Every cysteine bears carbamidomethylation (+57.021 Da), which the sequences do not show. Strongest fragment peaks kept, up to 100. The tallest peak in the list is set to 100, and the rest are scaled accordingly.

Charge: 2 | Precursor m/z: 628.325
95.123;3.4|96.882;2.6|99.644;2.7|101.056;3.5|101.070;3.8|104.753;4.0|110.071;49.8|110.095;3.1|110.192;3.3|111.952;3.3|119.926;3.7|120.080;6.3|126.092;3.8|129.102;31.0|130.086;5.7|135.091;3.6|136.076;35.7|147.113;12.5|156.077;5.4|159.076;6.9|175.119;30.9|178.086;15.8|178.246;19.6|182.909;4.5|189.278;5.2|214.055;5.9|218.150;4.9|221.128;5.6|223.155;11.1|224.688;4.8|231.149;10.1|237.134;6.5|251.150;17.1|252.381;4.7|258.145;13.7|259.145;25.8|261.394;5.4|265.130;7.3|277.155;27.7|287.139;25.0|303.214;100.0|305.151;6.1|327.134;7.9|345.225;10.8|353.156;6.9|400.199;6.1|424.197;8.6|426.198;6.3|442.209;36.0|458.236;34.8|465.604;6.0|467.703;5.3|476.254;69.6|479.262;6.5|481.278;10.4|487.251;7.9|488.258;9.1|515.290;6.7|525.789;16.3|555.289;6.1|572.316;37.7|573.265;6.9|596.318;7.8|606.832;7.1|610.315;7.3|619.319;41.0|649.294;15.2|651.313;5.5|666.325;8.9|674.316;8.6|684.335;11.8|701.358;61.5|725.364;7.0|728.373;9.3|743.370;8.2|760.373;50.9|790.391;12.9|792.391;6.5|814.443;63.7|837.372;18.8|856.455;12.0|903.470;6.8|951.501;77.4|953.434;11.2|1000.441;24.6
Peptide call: [Acetyl]-YVHIEGPDKR
Estimated probability: 0.75
Precursor neutral mass: 1254.635 Da
Explained peaks: {"110.071": "imm(H)", "136.076": "imm(Y)", "175.119": "y1", "178.086": "a1", "223.155": "int(HI-CO)", "237.134": "int(VH)", "251.150": "int(HI)", "277.155": "a2", "287.139": "b2-H2O", "303.214": "y2", "305.151": "b2", "424.197": "b3-H2O", "442.209": "b3", "476.254": "y8^2+", "479.262": "int(VHIE)", "515.290": "y4", "525.789": "y9^2+", "555.289": "b4", "572.316": "y5", "619.319": "prec-H2O^2+", "666.325": "b5-H2O", "684.335": "b5", "701.358": "y6", "814.443": "y7", "951.501": "y8", "953.434": "b8"}

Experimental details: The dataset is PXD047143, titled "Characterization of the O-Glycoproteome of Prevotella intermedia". Species of origin: Prevotella intermedia ATCC 25611 = DSM 20706. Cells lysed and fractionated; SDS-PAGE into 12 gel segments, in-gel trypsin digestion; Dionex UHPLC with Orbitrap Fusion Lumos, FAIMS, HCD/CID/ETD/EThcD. Cleavage enzyme: trypsin. Mass spectrometer: Orbitrap Fusion Lumos.